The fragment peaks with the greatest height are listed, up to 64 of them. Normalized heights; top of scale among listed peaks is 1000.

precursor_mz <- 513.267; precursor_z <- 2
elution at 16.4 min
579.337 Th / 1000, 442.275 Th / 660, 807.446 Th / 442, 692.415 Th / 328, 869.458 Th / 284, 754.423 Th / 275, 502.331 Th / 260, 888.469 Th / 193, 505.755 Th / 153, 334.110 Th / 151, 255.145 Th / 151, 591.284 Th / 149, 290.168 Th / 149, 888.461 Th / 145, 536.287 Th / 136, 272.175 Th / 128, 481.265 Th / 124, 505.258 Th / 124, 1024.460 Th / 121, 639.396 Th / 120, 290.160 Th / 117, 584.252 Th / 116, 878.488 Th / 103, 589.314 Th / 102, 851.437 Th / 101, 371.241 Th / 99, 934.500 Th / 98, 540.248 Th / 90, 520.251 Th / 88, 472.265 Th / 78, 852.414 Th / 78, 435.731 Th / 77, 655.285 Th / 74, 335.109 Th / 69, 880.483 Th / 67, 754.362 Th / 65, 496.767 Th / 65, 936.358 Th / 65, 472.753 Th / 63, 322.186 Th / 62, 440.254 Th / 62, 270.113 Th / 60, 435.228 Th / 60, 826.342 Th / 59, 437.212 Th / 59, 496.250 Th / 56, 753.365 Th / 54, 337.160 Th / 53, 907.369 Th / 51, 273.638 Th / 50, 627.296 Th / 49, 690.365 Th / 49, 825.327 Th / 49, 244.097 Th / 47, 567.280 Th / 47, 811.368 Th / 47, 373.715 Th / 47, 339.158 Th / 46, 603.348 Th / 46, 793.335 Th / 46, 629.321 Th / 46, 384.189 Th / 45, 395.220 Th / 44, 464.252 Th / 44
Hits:
  M(+15.99)ADLHAVPR | 0.99
Modifications: oxidation on M1
Elemental formula: C43H72N14O13S
Calculated mass: 1024.5124 Da
Intensity explained: 49%
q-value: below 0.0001
Protein match: Dihydropyrimidinase-related protein 3 (DPYSL3, Q14195)
Taxon: Homo sapiens
Neutral mass: 1024.519 Da
Peak annotations:
y5 579.337
y4 442.275
y7 807.446
y6 692.415
b3 334.110
y2-NH3 255.145
y5 2+ 290.168
y2 272.175
parent-CH4SO 2+ 481.265
b5 584.252
y8 878.488
y3 371.241
b5-CH4SO 520.251
b6 655.285
b7 754.362
int. LHA 322.186
int. ADLH 437.212
a6 627.296
y7-H2O 2+ 395.220

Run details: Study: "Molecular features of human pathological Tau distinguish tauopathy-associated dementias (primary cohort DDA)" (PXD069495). The biological material was derived from Homo sapiens. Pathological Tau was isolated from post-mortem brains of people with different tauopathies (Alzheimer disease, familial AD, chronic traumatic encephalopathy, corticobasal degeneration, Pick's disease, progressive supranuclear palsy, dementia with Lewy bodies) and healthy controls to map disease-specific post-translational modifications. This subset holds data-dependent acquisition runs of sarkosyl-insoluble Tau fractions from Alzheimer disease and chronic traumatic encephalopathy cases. Experimental condition: material: cerebral cortex; clinical group: chronic traumatic encephalopathy; extract: sarkosyl-insoluble fraction. Enzyme used for proteolysis: trypsin. Analysis was carried out on timsTOF Pro.